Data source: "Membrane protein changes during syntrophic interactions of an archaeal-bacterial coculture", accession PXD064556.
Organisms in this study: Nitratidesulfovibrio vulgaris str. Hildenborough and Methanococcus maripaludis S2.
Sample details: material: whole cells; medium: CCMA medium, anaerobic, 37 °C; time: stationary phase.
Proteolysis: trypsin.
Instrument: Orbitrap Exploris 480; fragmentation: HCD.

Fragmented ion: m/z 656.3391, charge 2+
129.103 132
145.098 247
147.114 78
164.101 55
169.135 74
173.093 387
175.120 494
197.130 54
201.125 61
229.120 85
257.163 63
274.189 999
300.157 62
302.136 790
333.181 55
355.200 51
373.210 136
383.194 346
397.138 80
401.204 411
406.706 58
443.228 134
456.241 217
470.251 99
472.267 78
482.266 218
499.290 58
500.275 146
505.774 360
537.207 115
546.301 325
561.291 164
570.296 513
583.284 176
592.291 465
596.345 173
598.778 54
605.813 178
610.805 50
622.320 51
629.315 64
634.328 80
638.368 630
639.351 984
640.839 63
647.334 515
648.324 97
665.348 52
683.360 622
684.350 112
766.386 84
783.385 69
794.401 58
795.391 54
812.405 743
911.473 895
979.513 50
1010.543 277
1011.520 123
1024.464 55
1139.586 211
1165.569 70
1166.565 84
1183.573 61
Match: TAEVVEHGRGEK (confidence 0.99)
PTMs: none | Formula: C54H90N18O20 | Theoretical neutral mass: 1310.6579 Da | Intensity explained: 61% | Source protein: Large ribosomal subunit protein bL21 (rplU, Q72DK2) | Precursor neutral mass: 1310.664 Da
Annotation: 129.103 y(1)-H2O+, 145.098 a(2)+, 147.114 y(1)+, 173.093 b(2)+, 201.125 int(EV-CO), 229.120 int(EV), 300.157 int(AEV), 302.136 b(3)+, 333.181 y(3)+, 373.210 a(4)+, 383.194 b(4)-H2O+, 401.204 b(4)+, 406.706 y(7)++, 456.241 y(8)++, 482.266 b(5)-H2O+, 500.275 b(5)+, 505.774 y(9)++, 546.301 y(5)+, 561.291 y(10)-H2O++, 570.296 y(10)++, 583.284 b(11)++, 605.813 y(11)++, 629.315 b(6)+, 647.334 precursor-H2O++, 665.348 y(6)-H2O+, 683.360 y(6)+, 766.386 b(7)+, 794.401 y(7)-H2O+, 812.405 y(7)+, 911.473 y(8)+, 1010.543 y(9)+, 1139.586 y(10)+, 1165.569 b(11)+, 1166.565 b(11)+ isotope